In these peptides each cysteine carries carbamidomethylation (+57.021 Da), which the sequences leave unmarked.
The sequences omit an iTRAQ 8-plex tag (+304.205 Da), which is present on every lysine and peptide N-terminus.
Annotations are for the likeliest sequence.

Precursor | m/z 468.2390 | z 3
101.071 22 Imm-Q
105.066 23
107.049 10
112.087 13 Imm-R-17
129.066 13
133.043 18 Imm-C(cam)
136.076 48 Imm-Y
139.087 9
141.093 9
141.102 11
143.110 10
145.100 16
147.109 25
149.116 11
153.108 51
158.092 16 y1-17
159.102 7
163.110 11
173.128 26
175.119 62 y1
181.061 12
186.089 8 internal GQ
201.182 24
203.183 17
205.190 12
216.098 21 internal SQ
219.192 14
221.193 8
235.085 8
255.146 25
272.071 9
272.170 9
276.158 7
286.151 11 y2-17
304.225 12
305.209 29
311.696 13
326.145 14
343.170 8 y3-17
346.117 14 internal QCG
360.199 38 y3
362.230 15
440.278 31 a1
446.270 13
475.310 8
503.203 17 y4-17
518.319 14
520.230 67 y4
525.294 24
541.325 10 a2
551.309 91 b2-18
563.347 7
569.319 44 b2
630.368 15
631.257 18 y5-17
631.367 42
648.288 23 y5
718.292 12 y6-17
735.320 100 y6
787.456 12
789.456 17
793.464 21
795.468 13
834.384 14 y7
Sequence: YTVSQCGQR
Confidence: confident, 99%
Mods: only the fixed ones
Elemental formula: C51[13C]7H95N18[15N]O19S
Monoisotopic mass: 1401.6978 Da
Share of listed intensity explained: 52%
Bond coverage: 6 of 8
Taxon: Capra hircus
Precursor neutral mass: 1401.695 Da

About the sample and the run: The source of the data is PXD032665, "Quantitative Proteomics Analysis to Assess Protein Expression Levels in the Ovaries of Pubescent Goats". Species of origin: Capra hircus. Recorded for this sample: strain: Anhui white goat; material: ovary; itraq mix: prepubertal and pubertal ovaries. Proteins were digested with trypsin. Instrument used: Q Exactive HF.